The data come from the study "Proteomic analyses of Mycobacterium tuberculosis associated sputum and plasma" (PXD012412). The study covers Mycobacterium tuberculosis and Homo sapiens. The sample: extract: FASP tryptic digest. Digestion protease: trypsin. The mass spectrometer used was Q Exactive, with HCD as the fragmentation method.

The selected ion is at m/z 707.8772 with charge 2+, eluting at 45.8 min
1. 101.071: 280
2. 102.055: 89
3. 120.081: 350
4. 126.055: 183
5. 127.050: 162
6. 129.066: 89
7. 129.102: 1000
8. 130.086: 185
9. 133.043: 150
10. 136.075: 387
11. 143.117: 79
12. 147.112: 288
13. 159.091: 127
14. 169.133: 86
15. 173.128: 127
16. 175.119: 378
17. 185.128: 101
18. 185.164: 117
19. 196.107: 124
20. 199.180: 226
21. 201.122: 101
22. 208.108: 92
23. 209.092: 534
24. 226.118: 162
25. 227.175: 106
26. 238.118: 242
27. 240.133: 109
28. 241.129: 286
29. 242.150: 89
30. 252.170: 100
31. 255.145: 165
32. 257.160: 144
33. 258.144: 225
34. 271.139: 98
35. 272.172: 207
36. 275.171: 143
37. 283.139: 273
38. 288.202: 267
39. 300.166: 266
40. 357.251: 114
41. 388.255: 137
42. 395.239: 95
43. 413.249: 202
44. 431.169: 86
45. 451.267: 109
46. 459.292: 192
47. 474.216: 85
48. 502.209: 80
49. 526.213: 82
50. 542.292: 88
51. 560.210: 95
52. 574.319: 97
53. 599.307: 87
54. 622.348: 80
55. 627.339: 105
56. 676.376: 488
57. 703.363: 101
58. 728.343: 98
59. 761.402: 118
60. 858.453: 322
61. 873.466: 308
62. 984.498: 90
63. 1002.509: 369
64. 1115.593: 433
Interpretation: [+57.0215]-NKLEGLEDALQK
Reliability: 85%
Lower-ranked matches: something else, probability 15%
Explained intensity: 43%; Backbone bonds with an ion: 10 of 11
Ion assignments: 101.07 imm Q; 102.06 imm E; 129.10 y1-H2O; 130.09 y1-NH3; 147.11 y1; 257.16 y2-H2O; 258.14 y2-NH3; 272.17 a2; 275.17 y2; 283.14 b2-NH3; 300.17 b2; 388.26 y3; 395.24 b3-H2O; 413.25 b3; 459.29 y4; 542.29 b4; 574.32 y5; 622.35 y11 2+; 703.36 y6; 873.47 y8; 984.50 y9-H2O; 1002.51 y9; 1115.59 y10